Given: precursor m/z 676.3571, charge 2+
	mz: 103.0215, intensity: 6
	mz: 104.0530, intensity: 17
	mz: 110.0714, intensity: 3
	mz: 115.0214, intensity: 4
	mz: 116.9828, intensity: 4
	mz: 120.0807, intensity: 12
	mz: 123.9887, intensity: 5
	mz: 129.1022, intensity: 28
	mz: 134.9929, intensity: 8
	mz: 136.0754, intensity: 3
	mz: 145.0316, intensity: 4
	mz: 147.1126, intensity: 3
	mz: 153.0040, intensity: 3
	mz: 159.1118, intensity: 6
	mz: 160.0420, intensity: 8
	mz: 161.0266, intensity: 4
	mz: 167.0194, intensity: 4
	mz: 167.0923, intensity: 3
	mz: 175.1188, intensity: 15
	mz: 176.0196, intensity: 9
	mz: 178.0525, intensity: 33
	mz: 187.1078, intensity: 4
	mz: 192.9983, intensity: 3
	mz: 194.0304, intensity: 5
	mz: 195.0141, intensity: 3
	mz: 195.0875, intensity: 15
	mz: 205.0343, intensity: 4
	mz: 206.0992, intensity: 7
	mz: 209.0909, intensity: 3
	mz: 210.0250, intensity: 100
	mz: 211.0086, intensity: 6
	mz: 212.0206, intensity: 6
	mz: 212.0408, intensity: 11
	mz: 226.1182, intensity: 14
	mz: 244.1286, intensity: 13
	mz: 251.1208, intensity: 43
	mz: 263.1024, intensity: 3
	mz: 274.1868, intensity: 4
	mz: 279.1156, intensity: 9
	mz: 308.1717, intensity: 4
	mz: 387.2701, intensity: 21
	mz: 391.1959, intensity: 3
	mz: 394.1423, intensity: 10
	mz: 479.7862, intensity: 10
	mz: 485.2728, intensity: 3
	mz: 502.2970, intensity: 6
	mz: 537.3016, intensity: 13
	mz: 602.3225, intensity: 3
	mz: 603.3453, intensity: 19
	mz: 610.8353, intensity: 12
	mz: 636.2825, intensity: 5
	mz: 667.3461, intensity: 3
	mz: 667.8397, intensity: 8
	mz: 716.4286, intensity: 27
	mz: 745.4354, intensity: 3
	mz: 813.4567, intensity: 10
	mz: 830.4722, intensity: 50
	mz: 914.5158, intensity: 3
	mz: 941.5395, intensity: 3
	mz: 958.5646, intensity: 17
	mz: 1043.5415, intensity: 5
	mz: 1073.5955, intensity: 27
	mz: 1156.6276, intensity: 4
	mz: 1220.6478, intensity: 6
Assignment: MFDKNLTDLVR
Probability correct: 0.99
Monoisotopic mass: 1350.6966 Da
Bond coverage: 10 of 10
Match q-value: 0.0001
From protein: AP-3 complex subunit delta (g, P54362)
Protein positions: 14-24
Organism: Drosophila melanogaster
Precursor neutral mass: 1350.700 Da
Order taken from the database: none
Ion assignments: 104.0530 (immonium M), 120.0807 (immonium F), 175.1188 (y1), 244.1286 (internal DK), 251.1208 (a2), 263.1024 (internal FD), 274.1868 (y2), 279.1156 (b2), 387.2701 (y3), 391.1959 (internal FDK), 394.1423 (b3), 479.7862 (y8 2+), 485.2728 (y4-NH3), 502.2970 (y4), 537.3016 (y9 2+), 602.3225 (y10-NH3 2+), 603.3453 (y5), 610.8353 (y10 2+), 636.2825 (b5), 667.3461 (precursor-H2O 2+), 667.8397 (precursor-NH3 2+), 716.4286 (y6), 830.4722 (y7), 941.5395 (y8-NH3), 958.5646 (y8), 1073.5955 (y9)

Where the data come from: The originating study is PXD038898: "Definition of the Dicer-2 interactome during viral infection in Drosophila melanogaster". organism=Drosophila melanogaster. Sample conditions: material: whole adult flies; extract: anti-GFP immunoprecipitate. Digestion: trypsin. Source instrument: Q Exactive.